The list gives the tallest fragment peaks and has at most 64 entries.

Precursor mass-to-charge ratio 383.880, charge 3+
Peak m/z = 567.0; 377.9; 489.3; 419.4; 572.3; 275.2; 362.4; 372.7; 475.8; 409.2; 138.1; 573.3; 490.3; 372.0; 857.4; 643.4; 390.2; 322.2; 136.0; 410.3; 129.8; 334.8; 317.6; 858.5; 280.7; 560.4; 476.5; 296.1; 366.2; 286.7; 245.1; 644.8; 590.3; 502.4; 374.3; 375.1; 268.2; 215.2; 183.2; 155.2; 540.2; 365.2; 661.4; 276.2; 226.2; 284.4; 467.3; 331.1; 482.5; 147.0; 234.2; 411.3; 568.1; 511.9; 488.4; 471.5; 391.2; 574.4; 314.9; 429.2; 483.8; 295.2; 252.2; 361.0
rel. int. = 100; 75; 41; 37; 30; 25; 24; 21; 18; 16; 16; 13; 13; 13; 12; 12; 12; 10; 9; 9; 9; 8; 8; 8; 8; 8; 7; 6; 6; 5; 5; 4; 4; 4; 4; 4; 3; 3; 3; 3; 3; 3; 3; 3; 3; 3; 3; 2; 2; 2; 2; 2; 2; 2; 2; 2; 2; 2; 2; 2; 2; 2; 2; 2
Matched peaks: 147.0 y1 +K, 275.2 y2 +K, 138.1 y2 2+, 390.2 y3 +D, 489.3 y4 +V, 560.4 y5 +A, 280.7 y5 2+, 362.4 y6 2+ +Y, 419.4 y7 2+ +N, 475.8 y8 2+ +L, 317.6 y8 3+, 590.3 b5, 661.4 b6 +A, 331.1 b6 2+, 409.2 b4-H2O, 572.3 b5-H2O, 643.4 b6-H2O, 322.2 b6-H2O 2+, 857.4 b8-H2O, 377.9 precursor-H2O 3+, 136.0 imm(Y), 391.2 y3 M+1, 490.3 y4 M+1, 573.3 b5-H2O M+1, 858.5 b8-H2O M+1
Ranking:
1) QALNYAVDKK - near certain
Modified residues: none
Elemental formula: C51H84N14O16
Calculated monoisotopic mass: 1148.6190 Da
Explained intensity: 61%
Bond coverage: 8 of 9
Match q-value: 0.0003
Species: Thermaerobacillus caldiproteolyticus
Precursor neutral mass: 1148.618 Da

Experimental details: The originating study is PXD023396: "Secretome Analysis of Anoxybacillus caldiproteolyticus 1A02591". Species of origin: Thermaerobacillus caldiproteolyticus. Experimental condition: strain: 1A02591; material: culture supernatant (secretome); medium: casein medium (0.3% casein, 0.2% yeast extract, artificial seawater, pH 7.5); time: 12 h growth at 55°C; extract: TCA/acetone precipitated proteins, trypsin digest; genome: JAEILW000000000. The protease here was trypsin. The instrument in this experiment was LTQ Orbitrap Elite; ions were fragmented by CID. Expect fragment mass errors of up to 0.5 m/z.